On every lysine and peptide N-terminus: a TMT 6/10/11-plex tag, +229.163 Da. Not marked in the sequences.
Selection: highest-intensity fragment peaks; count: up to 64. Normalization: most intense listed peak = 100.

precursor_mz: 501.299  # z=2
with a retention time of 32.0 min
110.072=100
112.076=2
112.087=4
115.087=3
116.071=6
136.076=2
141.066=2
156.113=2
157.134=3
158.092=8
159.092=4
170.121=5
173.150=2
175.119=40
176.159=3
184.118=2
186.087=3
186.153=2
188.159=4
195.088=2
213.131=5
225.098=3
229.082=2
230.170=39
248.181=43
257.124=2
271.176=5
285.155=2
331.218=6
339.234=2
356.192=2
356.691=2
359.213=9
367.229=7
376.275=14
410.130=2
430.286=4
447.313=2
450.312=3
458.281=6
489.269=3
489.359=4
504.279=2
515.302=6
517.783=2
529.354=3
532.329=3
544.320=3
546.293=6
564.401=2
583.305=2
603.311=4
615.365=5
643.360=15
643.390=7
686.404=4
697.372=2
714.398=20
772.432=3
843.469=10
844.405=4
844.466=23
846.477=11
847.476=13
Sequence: EVGQAIR, probability 0.99
Theoretical neutral mass: 1000.5868 Da
Cleavages seen: 6 of 6
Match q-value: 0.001
Observed mass: 1000.583 Da
Order not fixed by the main ion series: none
Fragment ions:
* 112.09 = imm. R-NH3
* 158.09 = y(1)-NH3
* 175.12 = y(1)
* 230.17 = cleaved tag
* 257.12 = int(GQA)
* 271.18 = y(2)-NH3
* 285.16 = int(VGQ)
* 331.22 = a(1)
* 356.19 = int(VGQA)
* 359.21 = b(1)
* 430.29 = a(2)
* 458.28 = b(2)
* 515.30 = b(3)
* 544.32 = y(5)
* 615.37 = a(4)
* 643.36 = b(4)
* 643.39 = y(6)
* 686.40 = a(5)
* 697.37 = b(5)-NH3
* 714.40 = b(5)

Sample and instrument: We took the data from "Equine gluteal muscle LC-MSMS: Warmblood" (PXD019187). Biological source: Equus caballus. Sample conditions: strain: Warmblood; material: gluteus medius muscle; mixed groups: myofibrillar myopathy and control horses in one TMT10 set; extract: RIPA buffer protein extract, tryptic peptides. For digestion, trypsin was used. The measurements were made on Q Exactive HF.